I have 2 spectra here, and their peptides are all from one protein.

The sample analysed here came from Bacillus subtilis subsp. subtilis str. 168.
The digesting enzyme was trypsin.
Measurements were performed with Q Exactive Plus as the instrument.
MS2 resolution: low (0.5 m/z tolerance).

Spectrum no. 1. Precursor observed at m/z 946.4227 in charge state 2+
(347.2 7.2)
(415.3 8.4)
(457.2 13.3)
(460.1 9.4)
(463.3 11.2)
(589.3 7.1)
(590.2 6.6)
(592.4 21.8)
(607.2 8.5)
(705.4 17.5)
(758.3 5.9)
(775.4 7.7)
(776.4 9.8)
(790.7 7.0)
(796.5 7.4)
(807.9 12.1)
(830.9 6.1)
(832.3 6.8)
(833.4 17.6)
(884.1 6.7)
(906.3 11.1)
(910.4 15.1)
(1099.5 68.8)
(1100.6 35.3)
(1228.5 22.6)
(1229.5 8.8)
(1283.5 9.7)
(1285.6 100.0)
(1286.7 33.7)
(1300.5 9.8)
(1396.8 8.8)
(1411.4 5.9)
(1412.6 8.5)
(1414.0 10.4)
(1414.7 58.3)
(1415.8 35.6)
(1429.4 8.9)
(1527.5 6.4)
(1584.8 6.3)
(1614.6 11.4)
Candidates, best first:
1. YNSIEGEYCQIETASGK | high, 99%
Peak annotations: 347.2 = b3-18 | 460.1 = b4-18 | 463.3 = y5 | 589.3 = b5-18 | 592.4 = y6 | 607.2 = b5 | 705.4 = y7 | 775.4 = b7-18 | 776.4 = b7-17 | 807.9 = y15^2 | 833.4 = y8 | 1099.5 = y10 | 1100.6 = y10+i | 1228.5 = y11 | 1229.5 = y11+i | 1283.5 = b11-17 | 1285.6 = y12 | 1286.7 = y12+i | 1300.5 = b11 | 1411.4 = b12-18 | 1412.6 = b12-17 | 1414.7 = y13 | 1415.8 = y13+i | 1429.4 = b12 | 1527.5 = y14 | 1584.8 = b14-17 | 1614.6 = y15

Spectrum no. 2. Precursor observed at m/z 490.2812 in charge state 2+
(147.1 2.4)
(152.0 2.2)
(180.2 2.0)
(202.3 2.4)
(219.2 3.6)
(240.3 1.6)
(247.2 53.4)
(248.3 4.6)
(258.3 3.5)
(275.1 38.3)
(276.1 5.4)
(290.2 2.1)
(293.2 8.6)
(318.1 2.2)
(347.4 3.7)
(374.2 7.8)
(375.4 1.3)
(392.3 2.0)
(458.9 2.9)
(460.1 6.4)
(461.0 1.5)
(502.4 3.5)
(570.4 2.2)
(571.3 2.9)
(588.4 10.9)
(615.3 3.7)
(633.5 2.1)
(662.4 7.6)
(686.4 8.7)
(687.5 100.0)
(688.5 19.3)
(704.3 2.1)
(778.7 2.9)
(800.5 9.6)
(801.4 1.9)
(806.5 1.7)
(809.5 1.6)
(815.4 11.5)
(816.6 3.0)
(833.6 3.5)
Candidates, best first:
1. (ac)-HLVQLAEK | fairly high, 90%
Peak annotations: 147.1 = y1 | 152.0 = a1 | 180.2 = b1 | 258.3 = y2-18 | 275.1 = b2-18 | 293.2 = b2 | 374.2 = b3-18 | 375.4 = b3-18+i | 392.3 = b3 | 502.4 = b4-18 | 570.4 = y5-18 | 571.3 = y5-17 | 588.4 = y5 | 615.3 = b5-18 | 633.5 = b5 | 686.4 = b6-18 | 687.5 = y6 | 688.5 = y6+i | 800.5 = y7 | 801.4 = y7+i | 815.4 = b7-18 | 833.6 = b7

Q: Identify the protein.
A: Putative aminopeptidase YhfE (yhfE, O07603).

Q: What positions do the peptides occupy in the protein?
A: YNSIEGEYCQIETASGK (95-111), HLVQLAEK (273-280).

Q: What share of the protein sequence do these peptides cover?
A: The peptides cover 25 of the 346 residues, i.e. 7%.